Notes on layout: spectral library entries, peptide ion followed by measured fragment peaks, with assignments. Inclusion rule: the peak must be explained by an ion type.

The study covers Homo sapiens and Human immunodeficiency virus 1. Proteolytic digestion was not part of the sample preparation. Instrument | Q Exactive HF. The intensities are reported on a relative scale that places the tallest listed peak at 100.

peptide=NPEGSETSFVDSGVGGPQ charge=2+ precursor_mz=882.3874
127.086 3 GP-CO internal
130.050 3 y1-NH3
147.076 11 y1
155.081 6 GP internal
212.102 6 b2
226.117 4 y2-H2O
227.102 8 y2-NH3
244.128 100 y2
284.123 2 y3-NH3
301.150 29 y3
340.160 3 y4-H2O
341.144 4 b3
358.171 29 y4
457.239 4 y5
500.198 2 PEGSE internal
514.260 3 y6
601.243 3 PEGSET internal
601.292 4 y7
697.275 3 b7-H2O
716.318 3 y8
931.372 2 b9-H2O
1048.453 6 b10
How sure: confident

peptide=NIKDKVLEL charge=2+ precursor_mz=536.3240
84.081 10 Imm-K-NH3
86.096 58 Imm-L/I
88.039 5 Imm-D
132.102 10 y1
200.139 100 a2
211.107 3 b2-NH3
228.134 18 b2
243.133 60 y2-H2O
244.129 3 KD internal
261.144 8 y2
339.202 3 b3-NH3
372.223 3 KDK internal
374.228 3 y3
471.292 4 KDKV internal
527.318 3 prec-H2O²⁺
599.350 3 b5
680.407 4 b6-H2O
698.418 7 b6
716.417 15 y6
783.503 9 a7
794.472 4 b7-NH3
811.501 14 b7
826.502 8 y7-H2O
827.483 4 y7-NH3
844.511 68 y7
912.548 14 a8
923.517 6 b8-NH3
940.542 11 b8
957.596 10 y8
1071.637 81 prec
How sure: confident